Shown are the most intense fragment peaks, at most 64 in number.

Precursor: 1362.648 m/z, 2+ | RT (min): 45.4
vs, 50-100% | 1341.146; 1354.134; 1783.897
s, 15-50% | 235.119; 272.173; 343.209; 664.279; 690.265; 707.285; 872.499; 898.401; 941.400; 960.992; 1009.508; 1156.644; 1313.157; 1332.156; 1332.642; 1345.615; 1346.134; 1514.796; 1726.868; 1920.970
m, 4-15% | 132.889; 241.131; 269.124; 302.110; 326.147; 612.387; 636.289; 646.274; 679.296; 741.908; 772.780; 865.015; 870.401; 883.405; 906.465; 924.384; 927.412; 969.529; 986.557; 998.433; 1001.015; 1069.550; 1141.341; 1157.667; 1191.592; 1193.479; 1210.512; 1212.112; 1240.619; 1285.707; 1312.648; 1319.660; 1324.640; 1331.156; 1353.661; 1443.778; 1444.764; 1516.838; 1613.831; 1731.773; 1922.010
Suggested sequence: (carb)-GSGGPGNHPHGPDASAEGLNPYGLVAPR (99%)
Elemental formula: C116H174N38O39; Theoretical neutral mass: 2723.2800 Da; Protein's organism: Homo sapiens; Observed mass: 2723.281 Da
Fragment ions:
mz,ion
235.12,int(HP)
269.12,int(PGN)
272.17,y2
302.11,b4
326.15,int(GPGN)
343.21,y3
612.39,y6
679.30,a8
690.27,b8-NH3
707.29,b8
872.50,y8
924.38,b10-NH3
941.40,b10
960.99,y19^2
969.53,y9-NH3
986.56,y9
998.43,b11
1001.02,y20-NH3^2
1009.51,y20^2
1069.55,y21-NH3^2
1156.64,y11
1193.48,b13-NH3
1210.51,b13
1212.11,y24^2
1240.62,y25^2
1285.71,y12
1312.65,y27^2
1313.16,y27^2 M+1
1353.66,parent-H2O^2
1354.13,parent-NH3^2
1443.78,y14
1514.80,y15
1726.87,y17
1783.90,y18
1920.97,y19

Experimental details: Organism(s): Homo sapiens. Recorded for this sample: clinical group: histologically normal; time: adult; material: monocytes; extract: basic reversed-phase peptide fractionation; method: basic reversed-phase fractionation, LTQ Orbitrap Elite; fraction: 12. Note that fragmentation was by HCD.